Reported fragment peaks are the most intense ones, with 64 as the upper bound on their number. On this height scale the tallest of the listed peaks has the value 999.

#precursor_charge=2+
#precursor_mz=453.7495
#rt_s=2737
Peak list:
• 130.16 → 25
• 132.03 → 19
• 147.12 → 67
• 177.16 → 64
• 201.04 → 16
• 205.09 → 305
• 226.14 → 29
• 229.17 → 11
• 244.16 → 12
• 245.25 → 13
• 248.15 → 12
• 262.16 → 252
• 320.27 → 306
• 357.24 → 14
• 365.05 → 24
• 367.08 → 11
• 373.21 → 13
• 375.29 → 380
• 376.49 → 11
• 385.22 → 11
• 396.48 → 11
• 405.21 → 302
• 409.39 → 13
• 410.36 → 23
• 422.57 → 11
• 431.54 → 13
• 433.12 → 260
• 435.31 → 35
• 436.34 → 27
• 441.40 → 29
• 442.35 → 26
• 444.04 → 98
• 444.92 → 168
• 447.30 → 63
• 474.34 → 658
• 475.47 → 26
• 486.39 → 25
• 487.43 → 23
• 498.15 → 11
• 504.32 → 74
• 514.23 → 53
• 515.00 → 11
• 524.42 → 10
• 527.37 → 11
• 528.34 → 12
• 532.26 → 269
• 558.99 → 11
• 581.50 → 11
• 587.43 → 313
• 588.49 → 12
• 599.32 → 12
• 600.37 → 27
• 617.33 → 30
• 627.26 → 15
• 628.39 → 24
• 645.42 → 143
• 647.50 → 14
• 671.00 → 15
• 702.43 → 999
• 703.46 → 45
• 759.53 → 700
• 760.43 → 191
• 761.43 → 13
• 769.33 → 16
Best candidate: FGDIVIDK (confidence 99%)
Molecular formula: C42H67N9O13; Monoisotopic mass: 905.4858 Da; Matched intensity: 84%; Cleavages seen: 7 of 7; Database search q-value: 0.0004; Observed mass: 905.484 Da
Peaks accounted for: y6 at 702.43; y7 at 759.53; y4 at 474.34; y3 at 375.29; y5 at 587.43; b3 at 320.27; b2 at 205.09; b5 at 532.26; b4 at 433.12; y2 at 262.16; b7 at 760.43; p-H2O 2+ at 444.92; b6 at 645.42; a5 at 504.32; y1 at 147.12; a2 at 177.16; b5-H2O at 514.23; y6 iso1 at 703.46; a6 at 617.33; y4 iso1 at 475.47; y1-NH3 at 130.16; b6-NH3 at 628.39; b7 iso1 at 761.43; y5 iso1 at 588.49; y3 iso1 at 376.49

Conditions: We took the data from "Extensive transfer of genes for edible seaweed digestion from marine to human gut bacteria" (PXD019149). Source species: Bacteroides thetaiotaomicron. Bacteroides thetaiotaomicron strain 3731 was grown on seaweed-derived carrageenan or galactose as the sole carbon source, in triplicate. Soluble, secreted and membrane proteomes were enriched and analysed by LC-MS/MS to find proteins used in seaweed polysaccharide degradation. Cells harvested in mid-exponential phase; soluble proteome by sonication, then SDS-PAGE with 10 gel slices and trypsin digestion; nano-UPLC C18 reversed-phase on LTQ-Orbitrap. The sample: strain: 3731. Peptides were generated by digestion with trypsin. Acquisition details: instrument LTQ Orbitrap Classic, fragmentation CID. Low-resolution MS/MS; allow 0.5 m/z on fragment masses.